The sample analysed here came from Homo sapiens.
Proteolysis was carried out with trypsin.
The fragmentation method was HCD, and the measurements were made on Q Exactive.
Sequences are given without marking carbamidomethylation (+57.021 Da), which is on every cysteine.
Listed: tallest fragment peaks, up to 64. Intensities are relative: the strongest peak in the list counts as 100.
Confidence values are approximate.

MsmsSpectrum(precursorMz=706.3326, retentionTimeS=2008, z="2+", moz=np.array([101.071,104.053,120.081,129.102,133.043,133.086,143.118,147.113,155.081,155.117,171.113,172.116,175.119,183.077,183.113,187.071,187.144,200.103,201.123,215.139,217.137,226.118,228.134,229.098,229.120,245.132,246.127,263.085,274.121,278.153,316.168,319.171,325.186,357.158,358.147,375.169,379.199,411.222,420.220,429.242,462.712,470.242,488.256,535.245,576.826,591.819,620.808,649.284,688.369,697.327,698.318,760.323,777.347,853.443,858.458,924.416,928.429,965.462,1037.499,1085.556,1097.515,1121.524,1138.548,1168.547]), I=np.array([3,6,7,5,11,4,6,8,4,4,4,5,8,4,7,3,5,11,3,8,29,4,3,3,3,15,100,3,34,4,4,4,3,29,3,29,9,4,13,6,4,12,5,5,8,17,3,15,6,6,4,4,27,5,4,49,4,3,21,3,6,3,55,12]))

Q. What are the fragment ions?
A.
mz,ion
101.07,immonium Q
120.08,immonium F
133.04,a1
175.12,y1
187.14,internal IT-CO
215.14,internal IT
246.13,a2
274.12,b2
319.17,y3
357.16,b3-H2O
375.17,b3
420.22,y4
462.71,y8²⁺
470.24,b4-H2O
488.26,b4
535.25,y5
649.28,y6
697.33,parent-H2O²⁺
760.32,y7-NH3
777.35,y7
924.42,y8
1037.50,y9
1121.52,y10-NH3
1138.55,y10

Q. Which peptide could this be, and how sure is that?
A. CITLFQNDTGSR
Confidence in the match: high
Other possibilities: none found